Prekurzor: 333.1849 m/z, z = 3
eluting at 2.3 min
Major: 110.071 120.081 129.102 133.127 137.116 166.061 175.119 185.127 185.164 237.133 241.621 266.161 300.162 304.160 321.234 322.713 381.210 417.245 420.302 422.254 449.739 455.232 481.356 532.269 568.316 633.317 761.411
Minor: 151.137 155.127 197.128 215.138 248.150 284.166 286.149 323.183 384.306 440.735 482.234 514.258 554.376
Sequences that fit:
- VHKTDLER - firm
Mods: none
Formula: C42H72N14O14
Mass error: -2.4 ppm
Bond coverage: 7 of 7
Protein match: Ataxin-3 (ATXN3, P54252)
Protein positions: 204-211
Precursor neutral mass: 996.533 Da
Peak labels: 110.07 -> imm(H), 175.12 -> y(1), 237.13 -> b(2), 266.16 -> int HK, 286.15 -> y(2)-H2O, 300.16 -> y(7)(3+), 304.16 -> y(2), 381.21 -> y(6)(2+), 417.25 -> y(3), 440.74 -> y(7)-H2O(2+), 449.74 -> y(7)(2+), 482.23 -> int HKTD, 514.26 -> y(4)-H2O, 532.27 -> y(4), 633.32 -> y(5), 761.41 -> y(6)

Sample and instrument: organism=Homo sapiens. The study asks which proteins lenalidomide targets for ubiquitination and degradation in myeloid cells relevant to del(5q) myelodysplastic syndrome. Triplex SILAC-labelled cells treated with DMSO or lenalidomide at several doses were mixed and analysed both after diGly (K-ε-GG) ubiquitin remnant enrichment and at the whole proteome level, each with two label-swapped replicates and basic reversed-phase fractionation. Recorded for this sample: extract: whole proteome; method: triplex SILAC (light/medium/heavy), basic reversed-phase fractionation, Q Exactive; silac mix: light lenalidomide 1 uM, medium lenalidomide 10 uM, heavy DMSO; fraction: 08. Enzyme used for proteolysis: trypsin. The experiment used HCD for fragmentation.